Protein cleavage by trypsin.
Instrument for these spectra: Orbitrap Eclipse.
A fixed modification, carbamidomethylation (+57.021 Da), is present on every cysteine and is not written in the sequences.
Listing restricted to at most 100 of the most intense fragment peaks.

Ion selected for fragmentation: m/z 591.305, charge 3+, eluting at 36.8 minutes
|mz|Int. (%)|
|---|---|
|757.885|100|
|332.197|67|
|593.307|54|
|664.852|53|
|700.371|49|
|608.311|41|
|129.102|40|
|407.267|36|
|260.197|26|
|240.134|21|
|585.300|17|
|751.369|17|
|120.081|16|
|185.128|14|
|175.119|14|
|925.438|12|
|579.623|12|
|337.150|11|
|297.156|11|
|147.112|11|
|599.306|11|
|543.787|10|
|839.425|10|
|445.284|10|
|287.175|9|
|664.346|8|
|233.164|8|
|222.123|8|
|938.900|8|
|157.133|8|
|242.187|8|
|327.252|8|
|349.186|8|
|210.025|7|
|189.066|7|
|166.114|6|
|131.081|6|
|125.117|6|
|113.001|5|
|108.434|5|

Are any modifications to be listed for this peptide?
No.

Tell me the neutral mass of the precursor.
With 1.00728 as the proton mass, (m/z − 1.00728) × 3 = 1770.893 Da.

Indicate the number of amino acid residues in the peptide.
15 residues in total.

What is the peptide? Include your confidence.
EKDALEQANAELERR - high, 99%

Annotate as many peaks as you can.
internal-AL-CO at 157.133, y2^2 at 166.114, y1 at 175.119, internal-AL at 185.128, y3-NH3^2 at 222.123, b2-H2O at 240.134, y4^2 at 287.175, y9^2 at 543.787, precursor-H2O^3 at 585.300, y10-H2O^2 at 599.306, y10^2 at 608.311, y11^2 at 664.852, y12^2 at 700.371, y13^2 at 757.885

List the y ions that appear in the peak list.
y1, y2, y4, y9, y10, y11, y12 and y13.

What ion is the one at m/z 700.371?
mz=700.371; ion=y12^2; description=the last 12 residues (ALEQANAELERR), charge 2+

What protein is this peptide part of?
Uncharacterized protein (TGME49_265840, S8G7H9), residues 468 to 482.

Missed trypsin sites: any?
The count is 2, after K2 and R14.